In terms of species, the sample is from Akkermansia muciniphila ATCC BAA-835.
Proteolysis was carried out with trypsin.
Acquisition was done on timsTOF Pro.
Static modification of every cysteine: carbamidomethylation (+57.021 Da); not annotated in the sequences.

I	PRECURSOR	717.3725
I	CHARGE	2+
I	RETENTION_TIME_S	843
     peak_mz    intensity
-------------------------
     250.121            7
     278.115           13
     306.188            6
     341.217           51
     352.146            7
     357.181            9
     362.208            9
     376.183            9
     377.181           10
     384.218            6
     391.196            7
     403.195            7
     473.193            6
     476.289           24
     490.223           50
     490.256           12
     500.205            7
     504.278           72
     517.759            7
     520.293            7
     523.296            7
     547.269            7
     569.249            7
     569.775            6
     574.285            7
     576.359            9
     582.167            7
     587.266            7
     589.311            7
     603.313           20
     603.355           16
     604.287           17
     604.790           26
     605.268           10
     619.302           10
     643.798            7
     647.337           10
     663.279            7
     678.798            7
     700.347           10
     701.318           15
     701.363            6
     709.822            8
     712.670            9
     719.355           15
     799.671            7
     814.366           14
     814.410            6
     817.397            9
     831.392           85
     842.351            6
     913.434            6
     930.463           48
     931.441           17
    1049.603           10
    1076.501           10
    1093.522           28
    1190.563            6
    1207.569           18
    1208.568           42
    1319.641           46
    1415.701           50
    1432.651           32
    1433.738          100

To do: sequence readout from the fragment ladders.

The precursor at m/z 717.3725, charge 2+, has a neutral mass of 1432.730 Da.

y fragments, read from the C-terminus, starting with one water and one proton (19.018):
y ion 376.183: +357.165 = unidentified residues
y ion 490.223: +114.040 = N
y ion 603.313: +113.090 = L/I
y ion 831.392: +228.079 = tentatively M + P, or N + N, order unknown
y ion 930.463: +99.071 = V
y ion 1093.522: +163.059 = Y
y ion 1207.569: +114.047 = N
Remaining mass between the last y ion and MH+: 226.17 = tentatively L/I + L/I

Here is the b series, read from the N-terminus and starting from a proton (1.007):
b ion 341.217: +340.210 = unidentified residues
b ion 504.278: +163.061 = Y
b ion 603.355: +99.077 = V

What the steps support is {226.17}NYV{228.079}LN{357.165}; they leave the rest open. Any L could be I.

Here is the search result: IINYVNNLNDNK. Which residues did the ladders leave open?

II accounts for the 226.17 gap (calc. 226.168).
NN accounts for the 228.079 gap (calc. 228.086).
DNK accounts for the 357.165 gap (calc. 357.165).
Total: 1432.731 Da calculated, 1432.730 Da from the precursor.

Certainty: 0.99
Matched peaks:
m/z 1433.74: prec
m/z 831.39: y7
m/z 504.28: b4
m/z 341.22: b3
m/z 490.22: y4
m/z 930.46: y8
m/z 1093.52: y9
m/z 476.29: a4
m/z 603.31: y5
m/z 1207.57: y10
m/z 604.29: y10^2
m/z 603.36: b5
m/z 814.37: y7-NH3
m/z 278.12: internal NY
m/z 377.18: internal NYV
m/z 1076.50: y9-NH3
m/z 376.18: y3
m/z 391.20: internal INY
m/z 547.27: y9^2
m/z 913.43: y8-NH3
m/z 473.19: y4-NH3
m/z 814.41: b7-NH3